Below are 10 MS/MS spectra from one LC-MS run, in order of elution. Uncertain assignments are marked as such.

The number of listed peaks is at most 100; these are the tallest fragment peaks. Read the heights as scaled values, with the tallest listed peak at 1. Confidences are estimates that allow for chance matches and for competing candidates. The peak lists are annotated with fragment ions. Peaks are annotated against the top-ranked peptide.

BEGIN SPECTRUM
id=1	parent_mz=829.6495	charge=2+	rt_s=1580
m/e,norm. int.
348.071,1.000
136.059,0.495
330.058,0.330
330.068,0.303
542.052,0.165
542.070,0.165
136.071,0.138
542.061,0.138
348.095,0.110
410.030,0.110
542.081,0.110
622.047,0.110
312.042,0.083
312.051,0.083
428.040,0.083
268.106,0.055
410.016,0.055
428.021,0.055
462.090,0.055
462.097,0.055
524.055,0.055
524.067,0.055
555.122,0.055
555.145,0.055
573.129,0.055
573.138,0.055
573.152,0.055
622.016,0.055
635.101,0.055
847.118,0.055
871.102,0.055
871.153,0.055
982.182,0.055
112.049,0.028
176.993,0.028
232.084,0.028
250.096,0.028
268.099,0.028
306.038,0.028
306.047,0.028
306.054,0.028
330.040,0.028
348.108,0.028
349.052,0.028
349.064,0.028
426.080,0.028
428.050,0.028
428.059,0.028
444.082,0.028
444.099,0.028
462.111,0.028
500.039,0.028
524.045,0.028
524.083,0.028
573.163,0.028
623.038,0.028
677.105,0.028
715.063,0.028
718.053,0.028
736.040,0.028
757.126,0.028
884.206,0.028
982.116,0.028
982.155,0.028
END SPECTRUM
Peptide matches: not identified

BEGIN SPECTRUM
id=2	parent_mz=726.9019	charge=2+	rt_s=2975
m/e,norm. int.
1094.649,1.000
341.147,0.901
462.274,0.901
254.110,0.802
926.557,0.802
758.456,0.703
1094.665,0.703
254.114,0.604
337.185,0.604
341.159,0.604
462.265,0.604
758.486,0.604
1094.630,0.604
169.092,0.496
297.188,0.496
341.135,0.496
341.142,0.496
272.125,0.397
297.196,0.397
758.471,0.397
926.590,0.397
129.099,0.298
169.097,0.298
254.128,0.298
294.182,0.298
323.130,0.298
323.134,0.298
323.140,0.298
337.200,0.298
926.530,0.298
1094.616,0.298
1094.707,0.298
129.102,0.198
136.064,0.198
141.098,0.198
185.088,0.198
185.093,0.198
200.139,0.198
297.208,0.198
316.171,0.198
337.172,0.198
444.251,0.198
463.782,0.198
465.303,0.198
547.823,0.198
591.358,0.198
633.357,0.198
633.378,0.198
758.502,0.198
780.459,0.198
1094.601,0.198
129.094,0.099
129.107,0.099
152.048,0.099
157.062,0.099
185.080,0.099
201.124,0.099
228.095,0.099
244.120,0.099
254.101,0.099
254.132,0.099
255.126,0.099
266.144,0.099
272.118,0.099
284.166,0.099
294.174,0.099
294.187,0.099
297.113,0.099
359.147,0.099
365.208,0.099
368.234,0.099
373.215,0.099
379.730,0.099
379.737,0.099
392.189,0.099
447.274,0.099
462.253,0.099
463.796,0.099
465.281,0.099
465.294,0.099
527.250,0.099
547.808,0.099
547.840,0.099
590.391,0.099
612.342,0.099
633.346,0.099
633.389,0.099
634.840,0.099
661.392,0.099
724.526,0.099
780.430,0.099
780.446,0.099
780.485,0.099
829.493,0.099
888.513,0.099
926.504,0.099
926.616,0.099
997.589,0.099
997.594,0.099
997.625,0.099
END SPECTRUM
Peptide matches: none found

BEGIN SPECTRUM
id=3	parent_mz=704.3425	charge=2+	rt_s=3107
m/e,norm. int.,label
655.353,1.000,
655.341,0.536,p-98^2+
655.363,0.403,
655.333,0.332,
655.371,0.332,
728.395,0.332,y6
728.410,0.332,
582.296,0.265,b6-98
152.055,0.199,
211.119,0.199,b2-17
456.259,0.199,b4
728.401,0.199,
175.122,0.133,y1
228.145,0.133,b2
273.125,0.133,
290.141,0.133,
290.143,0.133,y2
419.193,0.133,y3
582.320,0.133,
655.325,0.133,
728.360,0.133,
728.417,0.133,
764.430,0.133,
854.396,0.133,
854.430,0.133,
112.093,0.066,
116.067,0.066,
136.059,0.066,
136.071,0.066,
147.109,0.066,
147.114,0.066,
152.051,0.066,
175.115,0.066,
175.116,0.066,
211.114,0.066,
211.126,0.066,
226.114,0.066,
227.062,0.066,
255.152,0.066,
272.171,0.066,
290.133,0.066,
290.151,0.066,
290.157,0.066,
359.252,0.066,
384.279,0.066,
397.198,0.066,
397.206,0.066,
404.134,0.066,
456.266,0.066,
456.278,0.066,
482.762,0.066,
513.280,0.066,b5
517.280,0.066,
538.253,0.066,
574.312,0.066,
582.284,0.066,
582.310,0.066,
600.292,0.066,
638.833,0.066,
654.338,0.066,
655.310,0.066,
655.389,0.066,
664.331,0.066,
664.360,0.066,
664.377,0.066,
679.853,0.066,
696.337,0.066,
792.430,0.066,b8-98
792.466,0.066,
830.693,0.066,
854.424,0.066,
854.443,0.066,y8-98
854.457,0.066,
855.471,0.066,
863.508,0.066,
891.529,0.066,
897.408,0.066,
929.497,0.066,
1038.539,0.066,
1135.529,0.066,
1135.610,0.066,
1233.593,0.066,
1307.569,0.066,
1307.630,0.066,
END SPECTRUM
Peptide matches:
1. ARLDGS[Phospho]PLVEDR - 0.95
Elemental formula: C55H95N18O23P; Order not fixed by the main ion series: A1-R2, L3-D4, P7-V9

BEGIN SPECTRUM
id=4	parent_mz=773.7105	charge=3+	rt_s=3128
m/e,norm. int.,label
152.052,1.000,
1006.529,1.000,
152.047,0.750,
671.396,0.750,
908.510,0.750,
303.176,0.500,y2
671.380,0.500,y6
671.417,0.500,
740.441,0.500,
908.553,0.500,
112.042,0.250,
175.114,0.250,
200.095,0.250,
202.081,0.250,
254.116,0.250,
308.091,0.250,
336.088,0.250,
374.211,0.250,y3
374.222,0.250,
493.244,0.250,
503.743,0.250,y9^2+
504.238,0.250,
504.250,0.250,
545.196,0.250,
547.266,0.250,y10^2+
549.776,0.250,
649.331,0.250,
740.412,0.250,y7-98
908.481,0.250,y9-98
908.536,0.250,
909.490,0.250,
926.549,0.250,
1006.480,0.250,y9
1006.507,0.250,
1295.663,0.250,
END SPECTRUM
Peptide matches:
1. LLAQQSGGGGNDAGSPAS[Phospho]PSLAQR - 0.90
Elemental formula: C91H152N31O38P; Order not fixed by the main ion series: L1-G14, P16-S18, P19-L21, Q23-R24

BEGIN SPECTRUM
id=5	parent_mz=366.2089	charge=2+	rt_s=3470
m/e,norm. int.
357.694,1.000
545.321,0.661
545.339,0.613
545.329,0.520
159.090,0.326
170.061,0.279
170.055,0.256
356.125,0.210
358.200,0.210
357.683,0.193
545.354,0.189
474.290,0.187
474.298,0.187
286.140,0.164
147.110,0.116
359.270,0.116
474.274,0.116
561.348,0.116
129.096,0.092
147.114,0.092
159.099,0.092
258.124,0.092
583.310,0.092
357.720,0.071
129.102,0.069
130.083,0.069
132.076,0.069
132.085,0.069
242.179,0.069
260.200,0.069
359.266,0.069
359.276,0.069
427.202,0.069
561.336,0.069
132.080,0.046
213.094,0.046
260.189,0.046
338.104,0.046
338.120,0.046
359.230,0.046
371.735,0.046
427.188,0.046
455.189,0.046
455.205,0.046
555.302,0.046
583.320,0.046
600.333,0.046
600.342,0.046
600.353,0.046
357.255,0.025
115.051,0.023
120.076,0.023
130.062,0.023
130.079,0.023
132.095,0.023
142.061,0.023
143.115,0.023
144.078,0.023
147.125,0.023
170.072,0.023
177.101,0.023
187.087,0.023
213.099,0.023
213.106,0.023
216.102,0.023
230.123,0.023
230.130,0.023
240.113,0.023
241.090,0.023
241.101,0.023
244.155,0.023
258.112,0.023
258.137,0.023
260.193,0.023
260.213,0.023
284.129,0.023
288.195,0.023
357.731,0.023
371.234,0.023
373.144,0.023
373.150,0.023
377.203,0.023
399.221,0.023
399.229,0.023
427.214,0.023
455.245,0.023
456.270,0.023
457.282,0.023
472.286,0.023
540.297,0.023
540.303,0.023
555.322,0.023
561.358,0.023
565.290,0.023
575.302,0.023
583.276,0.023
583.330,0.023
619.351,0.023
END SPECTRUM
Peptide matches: unassigned

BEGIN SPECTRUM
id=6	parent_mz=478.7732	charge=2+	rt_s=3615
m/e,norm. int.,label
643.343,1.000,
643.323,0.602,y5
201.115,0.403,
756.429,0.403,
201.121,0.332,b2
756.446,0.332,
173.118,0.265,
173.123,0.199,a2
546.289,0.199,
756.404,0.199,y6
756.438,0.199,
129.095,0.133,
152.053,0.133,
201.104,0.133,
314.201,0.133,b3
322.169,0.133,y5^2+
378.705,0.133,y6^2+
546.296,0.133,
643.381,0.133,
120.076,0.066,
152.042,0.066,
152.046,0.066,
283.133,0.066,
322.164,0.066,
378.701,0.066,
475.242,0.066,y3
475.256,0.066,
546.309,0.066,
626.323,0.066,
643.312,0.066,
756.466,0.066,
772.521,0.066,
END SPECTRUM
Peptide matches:
1. TVLPANWR - 0.30
2. something else - 0.70

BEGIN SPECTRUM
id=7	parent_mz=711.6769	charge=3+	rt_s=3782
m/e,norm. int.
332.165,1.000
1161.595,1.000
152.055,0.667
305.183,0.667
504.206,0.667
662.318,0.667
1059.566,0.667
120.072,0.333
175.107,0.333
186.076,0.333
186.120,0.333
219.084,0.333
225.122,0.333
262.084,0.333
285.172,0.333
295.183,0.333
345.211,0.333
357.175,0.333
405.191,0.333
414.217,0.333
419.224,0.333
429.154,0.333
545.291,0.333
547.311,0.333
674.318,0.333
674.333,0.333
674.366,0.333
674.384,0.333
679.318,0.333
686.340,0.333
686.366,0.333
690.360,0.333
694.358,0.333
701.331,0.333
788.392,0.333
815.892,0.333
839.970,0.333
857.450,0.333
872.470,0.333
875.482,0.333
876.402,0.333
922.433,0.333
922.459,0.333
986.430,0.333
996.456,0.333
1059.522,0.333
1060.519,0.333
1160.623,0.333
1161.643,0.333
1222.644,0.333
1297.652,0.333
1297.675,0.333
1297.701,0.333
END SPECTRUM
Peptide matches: not identified

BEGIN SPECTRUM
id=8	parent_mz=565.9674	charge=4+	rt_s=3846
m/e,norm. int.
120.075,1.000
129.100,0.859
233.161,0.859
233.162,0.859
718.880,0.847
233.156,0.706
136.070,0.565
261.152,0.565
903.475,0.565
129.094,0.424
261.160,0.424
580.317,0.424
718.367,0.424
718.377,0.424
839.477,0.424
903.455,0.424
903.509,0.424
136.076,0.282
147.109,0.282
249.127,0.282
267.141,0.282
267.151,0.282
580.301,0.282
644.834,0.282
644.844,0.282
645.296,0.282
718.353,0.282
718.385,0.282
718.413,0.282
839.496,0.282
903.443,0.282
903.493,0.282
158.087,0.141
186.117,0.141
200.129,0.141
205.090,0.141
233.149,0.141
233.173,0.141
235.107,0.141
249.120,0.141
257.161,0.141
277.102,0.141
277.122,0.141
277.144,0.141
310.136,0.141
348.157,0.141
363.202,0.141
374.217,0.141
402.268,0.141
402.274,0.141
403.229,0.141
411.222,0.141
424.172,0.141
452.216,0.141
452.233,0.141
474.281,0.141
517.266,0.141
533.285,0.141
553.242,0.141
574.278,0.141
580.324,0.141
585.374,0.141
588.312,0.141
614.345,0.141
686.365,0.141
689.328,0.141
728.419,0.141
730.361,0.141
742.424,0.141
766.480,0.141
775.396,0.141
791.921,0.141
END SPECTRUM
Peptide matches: unidentified

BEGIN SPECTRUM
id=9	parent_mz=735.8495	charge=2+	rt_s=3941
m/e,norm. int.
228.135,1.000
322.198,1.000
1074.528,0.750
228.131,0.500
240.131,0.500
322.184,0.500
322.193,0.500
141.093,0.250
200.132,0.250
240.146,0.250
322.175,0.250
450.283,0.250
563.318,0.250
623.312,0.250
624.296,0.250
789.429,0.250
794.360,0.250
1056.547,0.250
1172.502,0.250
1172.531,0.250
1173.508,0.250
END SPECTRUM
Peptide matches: unidentified

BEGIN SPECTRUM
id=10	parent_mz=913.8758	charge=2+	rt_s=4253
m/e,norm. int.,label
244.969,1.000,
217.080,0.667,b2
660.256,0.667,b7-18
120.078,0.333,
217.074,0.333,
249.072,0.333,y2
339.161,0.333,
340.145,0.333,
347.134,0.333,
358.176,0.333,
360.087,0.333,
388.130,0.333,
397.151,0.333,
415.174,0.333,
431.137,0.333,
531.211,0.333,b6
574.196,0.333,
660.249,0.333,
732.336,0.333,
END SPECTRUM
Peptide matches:
1. ESDAGAFVEEEVADEDD - 0.60
2. something else - 0.40

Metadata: The sample originates from Chlamydomonas reinhardtii. The digest was prepared with trypsin. MS instrument: TripleTOF 5600.